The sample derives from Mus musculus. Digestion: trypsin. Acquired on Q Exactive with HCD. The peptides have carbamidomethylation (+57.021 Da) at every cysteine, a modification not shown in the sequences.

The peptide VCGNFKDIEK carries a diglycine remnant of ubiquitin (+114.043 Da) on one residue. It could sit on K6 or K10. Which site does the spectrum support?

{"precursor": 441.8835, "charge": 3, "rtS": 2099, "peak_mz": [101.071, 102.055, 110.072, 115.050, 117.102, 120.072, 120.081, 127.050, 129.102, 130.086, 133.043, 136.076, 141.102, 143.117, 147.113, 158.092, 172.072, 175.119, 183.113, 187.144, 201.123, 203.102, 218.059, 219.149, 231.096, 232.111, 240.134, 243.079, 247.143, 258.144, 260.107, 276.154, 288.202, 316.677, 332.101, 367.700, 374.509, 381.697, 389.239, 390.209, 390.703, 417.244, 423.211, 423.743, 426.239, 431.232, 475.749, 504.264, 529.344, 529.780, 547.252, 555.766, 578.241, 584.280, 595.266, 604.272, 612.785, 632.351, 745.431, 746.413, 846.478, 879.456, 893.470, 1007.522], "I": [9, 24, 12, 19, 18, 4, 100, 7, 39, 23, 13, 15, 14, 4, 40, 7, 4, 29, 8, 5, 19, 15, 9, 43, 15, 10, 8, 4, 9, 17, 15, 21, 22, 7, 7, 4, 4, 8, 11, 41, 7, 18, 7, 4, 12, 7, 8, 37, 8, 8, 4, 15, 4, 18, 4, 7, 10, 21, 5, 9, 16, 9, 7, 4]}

The ion evidence from y1 at 147.113, y2 at 276.154 and y3 at 389.239 matches a modified K6 and not a modification on K10. The modification is on K6: VCGNFK[GG]DIEK.

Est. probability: 99%
Explained peaks:
102.06: immonium E
120.08: immonium F
129.10: y1-H2O
130.09: y1-NH3
133.04: immonium C(cam)
147.11: y1
232.11: a2
258.14: y2-H2O
260.11: b2
276.15: y2
332.10: internal CGN
389.24: y3
504.26: y4
578.24: b5
604.27: y9-NH3 2+
612.79: y9 2+
746.41: y5
893.47: y6
1007.52: y7